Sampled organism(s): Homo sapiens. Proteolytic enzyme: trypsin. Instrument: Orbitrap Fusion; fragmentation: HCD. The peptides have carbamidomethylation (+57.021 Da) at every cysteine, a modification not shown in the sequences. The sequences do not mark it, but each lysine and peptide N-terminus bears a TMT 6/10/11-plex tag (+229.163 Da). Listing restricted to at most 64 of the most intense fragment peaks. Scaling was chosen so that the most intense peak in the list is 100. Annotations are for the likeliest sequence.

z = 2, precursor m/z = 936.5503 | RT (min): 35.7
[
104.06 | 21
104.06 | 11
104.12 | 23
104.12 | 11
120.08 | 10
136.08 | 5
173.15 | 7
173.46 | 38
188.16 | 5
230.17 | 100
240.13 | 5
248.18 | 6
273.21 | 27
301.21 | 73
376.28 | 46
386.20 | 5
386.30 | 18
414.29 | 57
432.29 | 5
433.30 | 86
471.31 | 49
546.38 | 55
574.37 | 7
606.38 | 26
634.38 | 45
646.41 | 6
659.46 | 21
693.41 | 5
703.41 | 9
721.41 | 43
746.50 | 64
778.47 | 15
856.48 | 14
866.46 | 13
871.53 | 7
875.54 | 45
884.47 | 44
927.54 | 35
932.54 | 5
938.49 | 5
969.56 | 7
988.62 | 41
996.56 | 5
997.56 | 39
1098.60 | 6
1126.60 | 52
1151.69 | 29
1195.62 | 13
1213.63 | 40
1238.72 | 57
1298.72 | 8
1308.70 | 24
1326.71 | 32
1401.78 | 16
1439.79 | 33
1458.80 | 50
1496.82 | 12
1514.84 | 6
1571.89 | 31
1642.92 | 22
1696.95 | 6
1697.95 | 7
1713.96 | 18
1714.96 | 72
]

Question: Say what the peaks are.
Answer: imm. Y = 136.08; whole tag = 230.17; a1 = 273.21; b1 = 301.21; y1 = 376.28; a2 = 386.30; b2 = 414.29; y2 = 433.30; b3 = 471.31; y3 = 546.38; a4 = 606.38; b4 = 634.38; y4 = 659.46; a5 = 693.41; b5 = 721.41; y5 = 746.50; a6 = 856.48; b6-18 = 866.46; y6 = 875.54; b6 = 884.47; precursor-18^2 = 927.54; a7 = 969.56; y7 = 988.62; b7 = 997.56; a8 = 1098.60; b8 = 1126.60; y8 = 1151.69; b9-18 = 1195.62; b9 = 1213.63; y9 = 1238.72; a10 = 1298.72; b10-18 = 1308.70; b10 = 1326.71; y10 = 1401.78; b11 = 1439.79; y11 = 1458.80; b12 = 1496.82; y12 = 1571.89

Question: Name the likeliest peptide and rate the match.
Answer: ALGYSYLESLLGK - 99%

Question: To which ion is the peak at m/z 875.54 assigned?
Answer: The m/z 875.54 peak is y6, meaning the last 6 residues (ESLLGK), charge 1+.

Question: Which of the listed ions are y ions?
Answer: y1, y2, y3, y4, y5, y6, y7, y8, y9, y10, y11 and y12.

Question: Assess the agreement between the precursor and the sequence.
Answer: A theoretical m/z of 936.5478 puts the error at +2.7 ppm.